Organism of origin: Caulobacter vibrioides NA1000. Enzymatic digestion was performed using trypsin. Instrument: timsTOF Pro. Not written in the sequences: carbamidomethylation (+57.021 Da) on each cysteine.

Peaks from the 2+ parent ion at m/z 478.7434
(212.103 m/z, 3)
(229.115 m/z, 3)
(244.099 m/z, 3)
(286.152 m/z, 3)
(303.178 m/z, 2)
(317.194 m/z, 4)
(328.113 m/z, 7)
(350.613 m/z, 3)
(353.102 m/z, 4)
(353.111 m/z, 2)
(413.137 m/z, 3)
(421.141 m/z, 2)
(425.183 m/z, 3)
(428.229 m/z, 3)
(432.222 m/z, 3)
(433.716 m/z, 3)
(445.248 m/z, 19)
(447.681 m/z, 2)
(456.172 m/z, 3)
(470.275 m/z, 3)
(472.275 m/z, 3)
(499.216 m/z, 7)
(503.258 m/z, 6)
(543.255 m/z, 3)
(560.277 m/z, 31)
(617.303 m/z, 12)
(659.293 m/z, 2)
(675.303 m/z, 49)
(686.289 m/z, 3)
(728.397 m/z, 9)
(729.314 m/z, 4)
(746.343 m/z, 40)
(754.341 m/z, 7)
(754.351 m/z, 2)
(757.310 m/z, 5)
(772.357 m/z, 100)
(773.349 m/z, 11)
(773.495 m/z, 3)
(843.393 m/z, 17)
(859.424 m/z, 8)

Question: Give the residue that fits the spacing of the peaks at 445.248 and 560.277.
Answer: Here the gap is 115.029, a match for aspartate (D) with its residue mass of 115.027.

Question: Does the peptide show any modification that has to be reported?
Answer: No, nothing to report.

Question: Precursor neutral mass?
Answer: The neutral mass is 955.472 Da, from (m/z − 1.00728) × 2.

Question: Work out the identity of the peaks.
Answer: y3 317.194; y4 445.248; y5 560.277; y6 675.303; y7 772.357; y8 843.393; y4-NH3 428.229; y5-NH3 543.255; y7-H2O 754.351; internal PDD 328.113; internal PDDQ 456.172

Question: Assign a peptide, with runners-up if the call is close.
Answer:
1. IAPDDQAAR 99%

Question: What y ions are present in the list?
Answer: y3, y4, y5, y6, y7 and y8.

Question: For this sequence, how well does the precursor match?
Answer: The calculated value is m/z 478.7434, and the resulting error is -0.1 ppm.

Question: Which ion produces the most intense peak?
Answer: What appears at m/z 772.357 is y7, namely the last 7 residues (PDDQAAR), charge 1+.

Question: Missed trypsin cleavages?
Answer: No site was missed.